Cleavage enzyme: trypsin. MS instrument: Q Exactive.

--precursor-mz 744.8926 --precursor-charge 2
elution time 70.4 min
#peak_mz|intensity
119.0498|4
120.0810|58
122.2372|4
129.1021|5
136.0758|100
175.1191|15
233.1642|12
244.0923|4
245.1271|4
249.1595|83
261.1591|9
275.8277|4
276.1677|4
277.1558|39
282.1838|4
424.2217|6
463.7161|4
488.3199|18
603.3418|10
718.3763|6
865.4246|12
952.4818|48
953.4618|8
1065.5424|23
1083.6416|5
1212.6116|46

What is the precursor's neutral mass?
Computed: 1487.771 Da. Method: (m/z − 1.00728) × 2.

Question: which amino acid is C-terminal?
Arginine, symbol R.

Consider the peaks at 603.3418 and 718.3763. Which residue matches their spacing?
The match is aspartate (D): gap 115.0345, residue mass 115.0269.

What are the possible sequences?
YIFLSFDDVLTR 99%

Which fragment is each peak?
  175.1191 y1
  276.1677 y2
  488.3199 y4
  603.3418 y5
  718.3763 y6
  865.4246 y7
  952.4818 y8
  1065.5424 y9
  1212.6116 y10
  277.1558 b2
  424.2217 b3
  249.1595 a2
  233.1642 internal-IF-CO
  261.1591 internal-IF
  120.0810 immonium F
  136.0758 immonium Y

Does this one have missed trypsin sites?
No site was missed.

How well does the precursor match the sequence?
The computed m/z is 744.8903; the error is therefore +3.1 ppm.